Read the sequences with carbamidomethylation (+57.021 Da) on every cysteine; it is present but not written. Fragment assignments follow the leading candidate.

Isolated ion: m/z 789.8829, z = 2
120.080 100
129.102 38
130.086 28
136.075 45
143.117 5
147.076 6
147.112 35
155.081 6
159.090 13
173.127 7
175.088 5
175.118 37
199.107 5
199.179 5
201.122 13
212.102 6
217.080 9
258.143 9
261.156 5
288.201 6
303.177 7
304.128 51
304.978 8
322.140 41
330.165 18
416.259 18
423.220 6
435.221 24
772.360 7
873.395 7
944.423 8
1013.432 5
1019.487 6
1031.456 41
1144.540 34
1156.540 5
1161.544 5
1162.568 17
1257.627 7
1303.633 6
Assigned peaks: 120.080 [immonium F] | 129.102 [y1-H2O] | 130.086 [y1-NH3] | 147.076 [a2] | 147.112 [y1] | 173.127 [int IS-CO] | 199.107 [int TP] | 201.122 [int IS] | 258.143 [y2-H2O] | 261.156 [int FL] | 304.128 [b3-H2O] | 322.140 [b3] | 423.220 [y3] | 435.221 [b4] | 873.395 [y7] | 944.423 [y8] | 1031.456 [y9] | 1144.540 [y10] | 1156.540 [b11] | 1257.627 [y11]
Assignment: SSFLISATPETFEK with a sodium ion in place of a proton (+21.982 Da) (unlocalised) 90%
Protein match: NACHT, LRR and PYD domains-containing protein 4C (Nlrp4c, Q3TKR3)
Location: 272-285
Taxon: Mus musculus
Observed mass: 1577.751 Da

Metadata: Organism of origin: Mus musculus. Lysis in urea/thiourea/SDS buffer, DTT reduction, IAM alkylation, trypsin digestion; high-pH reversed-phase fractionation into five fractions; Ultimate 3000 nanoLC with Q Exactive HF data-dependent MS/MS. Sample details: material: male germ cells; fraction: fraction 2. Proteolytic enzyme: trypsin. The fragmentation method was HCD, and the measurements were made on Q Exactive HF.